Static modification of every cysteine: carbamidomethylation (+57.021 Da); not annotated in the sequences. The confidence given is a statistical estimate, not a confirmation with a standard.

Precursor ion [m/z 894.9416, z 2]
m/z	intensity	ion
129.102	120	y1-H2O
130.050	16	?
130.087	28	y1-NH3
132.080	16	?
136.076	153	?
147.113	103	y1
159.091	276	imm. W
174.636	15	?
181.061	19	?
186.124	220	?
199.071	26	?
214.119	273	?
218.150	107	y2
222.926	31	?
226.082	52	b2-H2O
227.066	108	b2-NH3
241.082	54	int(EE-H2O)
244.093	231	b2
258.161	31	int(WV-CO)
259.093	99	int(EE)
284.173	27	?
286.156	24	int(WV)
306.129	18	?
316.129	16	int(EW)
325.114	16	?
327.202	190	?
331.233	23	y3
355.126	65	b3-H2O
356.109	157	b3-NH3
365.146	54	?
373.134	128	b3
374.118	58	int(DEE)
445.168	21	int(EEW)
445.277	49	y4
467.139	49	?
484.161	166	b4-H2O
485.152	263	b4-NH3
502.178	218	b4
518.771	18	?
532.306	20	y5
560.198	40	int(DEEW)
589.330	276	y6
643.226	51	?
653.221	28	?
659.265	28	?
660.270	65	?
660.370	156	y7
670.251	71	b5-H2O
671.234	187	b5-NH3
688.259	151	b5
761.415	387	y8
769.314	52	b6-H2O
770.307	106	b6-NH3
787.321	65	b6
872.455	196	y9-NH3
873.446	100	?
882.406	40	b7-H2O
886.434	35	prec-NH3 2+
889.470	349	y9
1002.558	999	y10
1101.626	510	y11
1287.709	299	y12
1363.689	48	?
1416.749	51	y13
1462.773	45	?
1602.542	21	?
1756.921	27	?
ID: QDEEWVIQTAGSNLAK, high, 99%
Mass error: -0.2 ppm; Explained intensity: 80%; Cleavages seen: 14 of 15; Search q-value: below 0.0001

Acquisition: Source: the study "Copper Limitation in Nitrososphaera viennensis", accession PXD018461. The specimen is from Nitrososphaera viennensis EN76. Experimental condition: strain: EN76; material: cells; treatment: copper limitation (TETA chelator); time: 13 days; extract: TRIzol protein extract. The protease used was trypsin. Instrument used: Q Exactive Plus. Where isotope peaks gave a fragment's charge, it was converted to its singly charged m/z.